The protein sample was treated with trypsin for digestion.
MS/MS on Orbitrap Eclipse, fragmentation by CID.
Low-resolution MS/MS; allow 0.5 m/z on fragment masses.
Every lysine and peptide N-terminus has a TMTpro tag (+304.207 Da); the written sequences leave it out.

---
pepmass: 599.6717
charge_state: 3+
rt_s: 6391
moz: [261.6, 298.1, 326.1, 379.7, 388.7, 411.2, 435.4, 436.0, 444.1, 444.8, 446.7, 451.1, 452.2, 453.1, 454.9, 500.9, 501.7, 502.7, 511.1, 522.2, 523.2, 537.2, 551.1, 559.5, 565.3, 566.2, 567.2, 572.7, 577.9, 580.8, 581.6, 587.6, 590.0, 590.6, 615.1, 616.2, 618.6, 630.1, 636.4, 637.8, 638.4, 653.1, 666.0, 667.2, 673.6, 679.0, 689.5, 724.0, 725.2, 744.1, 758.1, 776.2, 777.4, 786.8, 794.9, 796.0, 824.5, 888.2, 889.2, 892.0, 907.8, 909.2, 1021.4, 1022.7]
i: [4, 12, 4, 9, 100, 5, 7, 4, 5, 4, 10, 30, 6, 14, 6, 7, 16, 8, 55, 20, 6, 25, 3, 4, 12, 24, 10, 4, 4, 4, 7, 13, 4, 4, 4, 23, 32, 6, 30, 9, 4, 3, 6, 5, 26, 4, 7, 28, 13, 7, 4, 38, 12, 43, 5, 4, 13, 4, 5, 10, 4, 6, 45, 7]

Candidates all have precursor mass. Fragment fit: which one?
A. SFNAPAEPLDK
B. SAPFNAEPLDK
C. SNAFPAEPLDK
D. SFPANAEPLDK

It's A: SFNAPAEPLDK. How many b and y ions match? 13 for A, 8 for B, 10 for C and 11 for D.

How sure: very high
Explained peaks: 388.7 [y4(2+)]; 411.2 [b5(2+)]; 446.7 [b6(2+)]; 451.1 [y1]; 452.2 [y1+i]; 453.1 [y5(2+)]; 511.1 [a2 or b7(2+)]; 537.2 [y7(2+)]; 566.2 [y2]; 567.2 [y2+i]; 572.7 [y8(2+)]; 616.2 [b9(2+)]; 653.1 [b3]; 673.6 [b10(2+)]; 724.0 [b4]; 725.2 [b4+i]; 776.2 [y4]; 1021.4 [b7]